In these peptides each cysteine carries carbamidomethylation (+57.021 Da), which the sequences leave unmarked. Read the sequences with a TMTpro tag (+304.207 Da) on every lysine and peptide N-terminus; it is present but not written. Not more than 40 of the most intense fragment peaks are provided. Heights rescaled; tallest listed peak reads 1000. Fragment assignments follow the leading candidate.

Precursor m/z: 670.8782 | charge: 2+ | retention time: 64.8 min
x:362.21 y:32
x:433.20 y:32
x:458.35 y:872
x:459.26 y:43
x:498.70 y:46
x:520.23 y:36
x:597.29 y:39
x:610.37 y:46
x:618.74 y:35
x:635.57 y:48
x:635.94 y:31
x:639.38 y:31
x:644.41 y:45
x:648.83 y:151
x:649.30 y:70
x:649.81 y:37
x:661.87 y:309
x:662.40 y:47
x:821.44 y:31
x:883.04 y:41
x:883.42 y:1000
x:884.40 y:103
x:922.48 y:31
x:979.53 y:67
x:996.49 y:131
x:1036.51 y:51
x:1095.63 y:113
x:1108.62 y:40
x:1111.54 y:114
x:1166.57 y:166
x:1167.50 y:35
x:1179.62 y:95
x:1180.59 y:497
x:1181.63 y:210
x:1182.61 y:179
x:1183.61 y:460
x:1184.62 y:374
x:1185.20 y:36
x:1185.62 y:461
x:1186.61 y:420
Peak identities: 458.35 -> y4 | 821.44 -> y7 +FTD | 922.48 -> y8 +T | 979.53 -> y9 +G | 362.21 -> b1 +G | 520.23 -> b3 +GT | 883.42 -> b6 +FTD | 996.49 -> b7 +I | 1095.63 -> b8 +V | 1166.57 -> b9 +A | 649.30 -> b4-H2O | 639.38 -> a4 | 661.87 -> parent-H2O++ | 459.26 -> y4 iso1 | 884.40 -> b6 iso1 | 1167.50 -> b9 iso1
What it could be:
#1 GGTFTDIVAR, probability 0.99
PTMs: only the fixed ones; Chemical formula: C53[13C]7H98N14[15N]2O18; Calculated monoisotopic mass: 1339.7421 Da; Error: -0.2 ppm; Intensity explained: 46%; Cleavages seen: 7 of 9; Source protein: 5-oxoprolinase (KY5_1131c, A0A291Q354); Neutral mass: 1339.742 Da

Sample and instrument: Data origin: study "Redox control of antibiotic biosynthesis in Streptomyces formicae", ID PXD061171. The sample analysed here came from Streptomyces formicae. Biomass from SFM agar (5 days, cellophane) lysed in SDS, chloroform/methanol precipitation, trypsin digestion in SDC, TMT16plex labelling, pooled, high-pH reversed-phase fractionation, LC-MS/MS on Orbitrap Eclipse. Recorded for this sample: material: whole-cell biomass; medium: SFM agar; time: 5 days growth. Proteins were digested with trypsin. Acquisition: CID on Orbitrap Eclipse. Fragment m/z values are accurate only to about 0.5.